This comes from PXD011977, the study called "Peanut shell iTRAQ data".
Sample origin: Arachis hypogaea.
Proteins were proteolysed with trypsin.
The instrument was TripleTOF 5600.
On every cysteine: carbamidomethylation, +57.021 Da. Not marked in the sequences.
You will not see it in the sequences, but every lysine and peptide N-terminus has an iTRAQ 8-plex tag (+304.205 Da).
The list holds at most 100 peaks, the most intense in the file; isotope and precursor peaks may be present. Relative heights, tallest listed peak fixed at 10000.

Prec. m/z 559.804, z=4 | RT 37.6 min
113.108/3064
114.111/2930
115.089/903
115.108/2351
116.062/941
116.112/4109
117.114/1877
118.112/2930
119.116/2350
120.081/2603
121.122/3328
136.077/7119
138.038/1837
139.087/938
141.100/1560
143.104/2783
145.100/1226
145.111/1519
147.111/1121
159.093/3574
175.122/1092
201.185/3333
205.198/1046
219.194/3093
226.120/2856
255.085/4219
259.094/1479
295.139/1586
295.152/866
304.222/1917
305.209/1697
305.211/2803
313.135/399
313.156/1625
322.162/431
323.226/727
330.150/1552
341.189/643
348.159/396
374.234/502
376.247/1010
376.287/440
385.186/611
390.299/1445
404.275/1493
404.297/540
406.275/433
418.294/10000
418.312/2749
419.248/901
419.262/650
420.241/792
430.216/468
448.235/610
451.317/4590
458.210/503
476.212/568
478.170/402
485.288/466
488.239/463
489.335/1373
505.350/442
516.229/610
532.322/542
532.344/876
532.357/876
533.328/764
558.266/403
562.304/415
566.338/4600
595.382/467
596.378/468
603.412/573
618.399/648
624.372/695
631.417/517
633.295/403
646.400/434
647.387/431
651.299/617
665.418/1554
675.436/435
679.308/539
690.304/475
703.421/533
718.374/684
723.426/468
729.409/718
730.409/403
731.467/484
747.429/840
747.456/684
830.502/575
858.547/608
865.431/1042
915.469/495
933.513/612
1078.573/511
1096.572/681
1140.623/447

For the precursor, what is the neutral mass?
2235.187 Da, from (m/z − 1.00728) × 4.

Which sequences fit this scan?
#1 LPMTWYPQSYVDK (99%)

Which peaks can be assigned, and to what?
451.317  y1 +K
566.338  y2 +D
665.418  y3 +V
1140.623  y7
418.294  b1 +L
646.400  b3 +PM
747.429  b4 +T
933.513  b5 +W
1096.572  b6 +Y
562.304  y7-NH3++
729.409  b4-H2O
1078.573  b6-H2O
390.299  a1
618.399  a3
330.150  internal PMT
476.212  internal YPQS
516.229  internal PMTW
690.304  internal PQSYVD
136.077  Y immonium
159.093  W immonium
305.211  whole tag
113.108  reporter
114.111  reporter
115.108  reporter
116.112  reporter
117.114  reporter
118.112  reporter
119.116  reporter
121.122  reporter
730.409  b4-H2O 13C

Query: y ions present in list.
y1, y2, y3 and y7.

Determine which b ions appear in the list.
b1, b3, b4, b5 and b6.

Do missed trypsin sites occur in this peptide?
None.